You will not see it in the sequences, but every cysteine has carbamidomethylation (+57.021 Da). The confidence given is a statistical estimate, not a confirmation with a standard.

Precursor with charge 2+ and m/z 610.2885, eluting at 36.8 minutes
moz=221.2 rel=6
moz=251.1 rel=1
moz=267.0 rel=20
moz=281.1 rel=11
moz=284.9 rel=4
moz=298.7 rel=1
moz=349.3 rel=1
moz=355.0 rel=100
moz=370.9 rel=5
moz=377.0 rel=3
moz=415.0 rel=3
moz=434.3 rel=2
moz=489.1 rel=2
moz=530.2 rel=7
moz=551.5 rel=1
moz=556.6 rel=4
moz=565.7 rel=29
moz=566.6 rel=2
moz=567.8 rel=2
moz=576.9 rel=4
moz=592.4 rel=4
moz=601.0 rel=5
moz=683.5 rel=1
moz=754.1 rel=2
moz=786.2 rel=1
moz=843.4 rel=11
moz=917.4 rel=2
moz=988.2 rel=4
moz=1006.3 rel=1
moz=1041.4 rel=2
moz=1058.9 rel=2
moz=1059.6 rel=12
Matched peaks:
377.0 → b4
843.4 → y12
917.4 → b12
1059.6 → b14
Proposed peptides:
#1 GVGYGPGGGSGAAAAA 90%
PTMs: none
Share of listed intensity explained: 11%
Cleavages seen: 3 of 15
Source protein: Major ampullate spidroin 3B variant 1 (MaSp3B1, A0A8X6QY90)
Taxon: Nephila pilipes
Precursor neutral mass: 1218.562 Da
Residues whose order the peaks leave open: G1-Y4, G5-A12

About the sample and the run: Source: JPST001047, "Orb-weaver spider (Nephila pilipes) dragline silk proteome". Source organism: Nephila pilipes. Sample conditions: material: dragline silk. The enzyme used for digestion was trypsin. Instrument for these spectra: LTQ Orbitrap. Expect fragment mass errors of up to 0.5 m/z.